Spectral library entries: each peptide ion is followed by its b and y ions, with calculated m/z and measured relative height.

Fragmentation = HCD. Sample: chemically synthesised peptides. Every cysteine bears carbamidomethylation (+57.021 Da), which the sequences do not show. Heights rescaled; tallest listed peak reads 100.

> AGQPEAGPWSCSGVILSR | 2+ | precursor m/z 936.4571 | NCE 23
[129.066, 1] = b2|[175.119, 4] = y1
[257.124, 8] = b3|[262.151, 8] = y2
[375.235, 12] = y3|[483.220, 5] = b5
[488.319, 10] = y4|[554.257, 14] = b6
[611.278, 11] = b7|[631.322, 1] = y11++
[644.409, 3] = y6|[659.832, 1] = y12++
[695.351, 1] = y13++|[708.331, 1] = b8
[731.441, 5] = y7|[808.398, 100] = y15++
[872.428, 7] = y16++|[891.472, 4] = y8
[894.410, 4] = b9|[978.504, 7] = y9
[1261.636, 18] = y11|[1285.527, 1] = b13
[1318.657, 27] = y12|[1384.595, 3] = b14
[1389.694, 12] = y13|[1497.679, 3] = b15
[1610.763, 1] = b16|[1615.790, 10] = y15

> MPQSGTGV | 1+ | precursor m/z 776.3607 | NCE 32
[175.108, 4] = y2|[229.101, 21] = b2
[276.155, 7] = y3|[357.159, 82] = b3
[420.209, 13] = y5|[444.191, 39] = b4
[501.213, 20] = b5|[548.267, 11] = y6
[602.260, 21] = b6|[645.320, 100] = y7
[659.282, 11] = b7

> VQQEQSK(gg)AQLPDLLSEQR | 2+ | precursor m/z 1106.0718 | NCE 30
[175.119, 5] = y1|[228.134, 10] = b2
[303.178, 10] = y2|[356.193, 7] = b3
[432.220, 5] = y3|[485.235, 8] = b4
[519.252, 21] = y4|[613.294, 6] = b5
[632.336, 12] = y5|[700.326, 5] = b6
[745.420, 20] = y6|[860.447, 4] = y7
[928.479, 1] = y15++|[942.464, 5] = b7
[957.500, 100] = y8|[992.508, 3] = y16++
[1013.501, 6] = b8|[1070.584, 30] = y9
[1141.560, 5] = b9|[1198.643, 20] = y10
[1254.644, 10] = b10|[1269.680, 28] = y11
[1511.818, 5] = y12|[1598.850, 11] = y13
[1726.908, 3] = y14|[1855.951, 2] = y15

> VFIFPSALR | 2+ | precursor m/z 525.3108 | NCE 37
[175.119, 16] = y1|[247.144, 82] = b2
[272.166, 17] = y5++|[288.203, 2] = y2
[345.700, 3] = y6++|[359.240, 3] = y3
[360.228, 8] = b3|[446.272, 9] = y4
[543.325, 100] = y5|[690.393, 68] = y6
[803.477, 60] = y7|[950.546, 8] = y8

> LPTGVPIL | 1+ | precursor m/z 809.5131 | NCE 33
[211.144, 88] = b2|[312.192, 65] = b3
[369.213, 61] = b4|[468.282, 27] = b5
[565.334, 34] = b6|[599.376, 10] = y6
[678.419, 67] = b7|[696.429, 100] = y7

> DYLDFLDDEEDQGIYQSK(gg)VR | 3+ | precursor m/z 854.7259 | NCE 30
[175.119, 18] = y1|[274.187, 14] = y2
[279.098, 86] = b2|[392.182, 18] = b3
[447.743, 5] = y6++|[507.209, 23] = b4
[516.325, 12] = y3|[596.825, 2] = y9++
[603.357, 42] = y4|[654.277, 11] = b5
[718.860, 3] = y11++|[731.416, 38] = y5
[767.361, 4] = b6|[783.381, 3] = y12++
[840.895, 4] = y13++|[882.388, 2] = b7
[894.479, 100] = y6|[898.408, 18] = y14++
[954.950, 14] = y15++|[1007.563, 14] = y7
[1028.484, 15] = y16++|[1064.585, 51] = y8
[1085.998, 15] = y17++|[1142.540, 6] = y18++
[1192.643, 16] = y9|[1307.670, 17] = y10
[1436.713, 7] = y11|[1565.755, 3] = y12
[1680.782, 3] = y13|[1795.809, 2] = y14

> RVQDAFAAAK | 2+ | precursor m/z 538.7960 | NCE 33
[147.113, 78] = y1|[218.150, 68] = y2
[256.177, 2] = b2|[285.653, 7] = b5++
[289.187, 29] = y3|[359.188, 14] = b6++
[360.224, 12] = y4|[384.235, 3] = b3
[394.706, 27] = b7++|[430.225, 6] = b8++
[465.743, 1] = b9++|[499.262, 51] = b4
[507.293, 3] = y5|[570.299, 51] = b5
[578.330, 14] = y6|[693.357, 2] = y7
[717.368, 74] = b6|[788.405, 98] = b7
[821.415, 2] = y8|[859.442, 100] = b8
[920.484, 2] = y9|[930.479, 59] = b9

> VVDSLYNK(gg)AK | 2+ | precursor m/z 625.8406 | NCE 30
[147.113, 6] = y1|[199.144, 42] = b2
[218.150, 5] = y2|[314.171, 17] = b3
[401.203, 9] = b4|[425.743, 2] = y6++
[460.288, 11] = y3|[469.259, 3] = y7++
[514.287, 2] = b5|[526.772, 5] = y8++
[574.331, 26] = y4|[576.306, 3] = y9++
[677.350, 1] = b6|[737.394, 66] = y5
[791.393, 1] = b7|[850.478, 18] = y6
[937.510, 30] = y7|[1052.537, 100] = y8
[1104.568, 1] = b9|[1151.605, 9] = y9

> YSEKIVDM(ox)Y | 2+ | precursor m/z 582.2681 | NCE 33
[182.081, 99] = y1|[251.103, 70] = b2
[329.117, 48] = y2|[360.700, 6] = b6++
[380.145, 51] = b3|[418.213, 23] = b7++
[444.144, 24] = y3|[491.731, 6] = b8++
[508.240, 38] = b4|[543.212, 11] = y4
[621.324, 77] = b5|[656.296, 11] = y5
[720.393, 89] = b6|[784.391, 23] = y6
[835.420, 100] = b7|[913.434, 35] = y7
[982.455, 32] = b8|[1000.466, 55] = y8

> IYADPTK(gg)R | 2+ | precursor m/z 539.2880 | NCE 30
[175.119, 6] = y1|[277.155, 37] = b2
[308.182, 10] = y4++|[348.192, 7] = b3
[365.696, 2] = y5++|[401.214, 2] = y6++
[463.219, 7] = b4|[482.746, 17] = y7++
[518.305, 3] = y3|[615.357, 97] = y4
[730.384, 32] = y5|[801.421, 100] = y6
[964.485, 35] = y7

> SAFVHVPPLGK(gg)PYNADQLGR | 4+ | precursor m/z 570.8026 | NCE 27
[159.076, 33] = b2|[175.119, 6] = y1
[232.140, 14] = y2|[271.640, 4] = b5++
[294.659, 5] = y5++|[306.145, 11] = b3
[321.174, 9] = b6++|[345.224, 18] = y3
[369.700, 37] = b7++|[418.227, 23] = b8++
[473.283, 37] = y4|[474.769, 6] = b9++
[517.257, 59] = y9++|[542.272, 35] = b5
[547.290, 56] = y14+++|[564.967, 13] = b15+++
[588.310, 44] = y5|[638.326, 15] = y10++
[641.341, 74] = b6|[659.347, 42] = y6
[666.836, 29] = y11++|[708.045, 40] = y18+++
[723.378, 26] = y12++|[731.724, 6] = y19+++
[738.393, 25] = b7|[754.406, 15] = b13++
[771.905, 45] = y13++|[773.390, 28] = y7
[820.431, 100] = y14++|[869.965, 8] = y15++
[1033.506, 100] = y9